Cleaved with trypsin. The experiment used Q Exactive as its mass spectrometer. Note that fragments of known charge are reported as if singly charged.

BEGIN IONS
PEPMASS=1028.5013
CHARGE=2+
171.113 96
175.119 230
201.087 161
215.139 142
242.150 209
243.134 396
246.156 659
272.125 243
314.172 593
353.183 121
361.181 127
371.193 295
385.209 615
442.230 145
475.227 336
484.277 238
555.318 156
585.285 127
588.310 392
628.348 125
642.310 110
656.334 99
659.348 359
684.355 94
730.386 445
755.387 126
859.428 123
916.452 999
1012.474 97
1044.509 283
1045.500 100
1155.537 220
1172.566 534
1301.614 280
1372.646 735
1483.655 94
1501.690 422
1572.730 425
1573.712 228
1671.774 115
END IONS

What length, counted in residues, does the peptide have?
Number of residues: 20.

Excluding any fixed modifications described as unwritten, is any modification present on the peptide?
None.

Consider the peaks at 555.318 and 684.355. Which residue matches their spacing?
The difference is 129.037, which corresponds to glutamate (E), residue mass 129.043.

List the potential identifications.
LEAAVAEAEQQGEAALNDAR (very high, 99%)

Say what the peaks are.
| m/z | ion |
|---|---|
| 171.113 | internal AV |
| 175.119 | y1 |
| 201.087 | internal EA |
| 215.139 | a2 |
| 242.150 | internal AAV |
| 243.134 | b2 |
| 246.156 | y2 |
| 272.125 | internal EAA |
| 314.172 | b3 |
| 361.181 | y3 |
| 371.193 | internal EAAV |
| 385.209 | b4 |
| 475.227 | y4 |
| 484.277 | b5 |
| 555.318 | b6 |
| 588.310 | y5 |
| 659.348 | y6 |
| 684.355 | b7 |
| 730.386 | y7 |
| 859.428 | y8 |
| 916.452 | y9 |
| 1044.509 | y10 |
| 1155.537 | y11-NH3 |
| 1172.566 | y11 |
| 1301.614 | y12 |
| 1372.646 | y13 |
| 1501.690 | y14 |
| 1572.730 | y15 |

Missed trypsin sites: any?
None.

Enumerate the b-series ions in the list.
b2, b3, b4, b5, b6 and b7.

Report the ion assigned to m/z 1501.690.
m/z 1501.690: y14, the last 14 residues (EAEQQGEAALNDAR), charge 1+.